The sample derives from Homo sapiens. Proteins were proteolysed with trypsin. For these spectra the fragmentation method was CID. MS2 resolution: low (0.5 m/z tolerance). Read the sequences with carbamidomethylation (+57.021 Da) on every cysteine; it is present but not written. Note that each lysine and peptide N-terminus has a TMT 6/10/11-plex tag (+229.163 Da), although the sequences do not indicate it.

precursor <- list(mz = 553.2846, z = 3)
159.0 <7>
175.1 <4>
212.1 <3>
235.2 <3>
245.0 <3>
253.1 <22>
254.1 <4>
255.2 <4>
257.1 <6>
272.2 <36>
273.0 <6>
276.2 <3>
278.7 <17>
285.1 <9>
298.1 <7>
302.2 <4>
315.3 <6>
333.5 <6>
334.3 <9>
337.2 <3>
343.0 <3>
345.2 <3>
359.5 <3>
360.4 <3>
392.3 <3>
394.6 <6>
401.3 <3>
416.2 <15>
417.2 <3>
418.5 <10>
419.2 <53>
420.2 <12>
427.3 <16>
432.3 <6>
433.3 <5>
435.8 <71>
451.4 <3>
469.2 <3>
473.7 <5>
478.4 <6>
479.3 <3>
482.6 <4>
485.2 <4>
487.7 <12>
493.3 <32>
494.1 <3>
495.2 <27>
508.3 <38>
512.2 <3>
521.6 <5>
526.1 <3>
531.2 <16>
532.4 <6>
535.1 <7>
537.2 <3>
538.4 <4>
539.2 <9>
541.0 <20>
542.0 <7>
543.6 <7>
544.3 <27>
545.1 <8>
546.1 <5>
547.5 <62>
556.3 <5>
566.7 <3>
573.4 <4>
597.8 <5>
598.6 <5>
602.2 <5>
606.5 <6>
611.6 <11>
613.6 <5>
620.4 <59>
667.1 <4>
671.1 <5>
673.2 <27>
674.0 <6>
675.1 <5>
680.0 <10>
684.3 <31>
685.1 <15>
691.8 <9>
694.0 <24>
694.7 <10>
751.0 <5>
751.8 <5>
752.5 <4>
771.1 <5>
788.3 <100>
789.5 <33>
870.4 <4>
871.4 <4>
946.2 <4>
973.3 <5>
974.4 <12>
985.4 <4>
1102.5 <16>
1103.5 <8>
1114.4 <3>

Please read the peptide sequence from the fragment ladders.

Precursor: m/z 553.2846; charge: 3+; neutral mass: 1656.832 Da.

y series | from C-terminus | start H2O + H+ (19.018):
y1 175.1: +156.1 = R
y2 272.2: +97.1 = P
y3 419.2: +147.0 = F
y4 556.3: +137.1 = H
y5 684.3: +128.0 = Q
y6 870.4: +186.1 = W
y7 985.4: +115.0 = D
Last y -> MH+ (whole peptide): 672.4 = an open gap

The b ladder begins at 1.007 (a proton) and is read from the N-terminus:
b(n) 416.2: +415.2 = tentatively W, or A + D, or E + G, or S + V, after taking off the terminal +229.16, order unknown
b(n) 544.3: +128.1 = Q
b(n) 673.2: +128.9 = E
b(n) 788.3: +115.1 = D
b(n) 974.4: +186.1 = W
b(n) 1102.5: +128.1 = Q

Putting the steps together: <gap 415.2>QEDWQHFPR. This is not a full sequence.

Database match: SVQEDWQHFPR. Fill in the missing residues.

415.2 Da is [TMT6plex]-SV, whose residues add up to 415.263.
Whole peptide: calculated 1656.821 Da, measured 1656.832.

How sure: confident
Ion assignments: y1 = 175.1 | y2 = 272.2 | y4²⁺ = 278.7 | b2 = 416.2 | b2 M+1 = 417.2 | y3 = 419.2 | y3 M+1 = 420.2 | y6²⁺ = 435.8 | b6²⁺ = 487.7 | y7²⁺ = 493.3 | y4-NH3 = 539.2 | b3 = 544.3 | b3 M+1 = 545.1 | precursor-H2O³⁺ = 547.5 | y4 = 556.3 | b8²⁺ = 620.4 | b4 = 673.2 | b4 M+1 = 674.0 | y5 = 684.3 | y5 M+1 = 685.1 | b9²⁺ = 694.0 | b5 = 788.3 | b5 M+1 = 789.5 | y6 = 870.4 | b6 = 974.4 | y7 = 985.4 | b7 = 1102.5 | b7 M+1 = 1103.5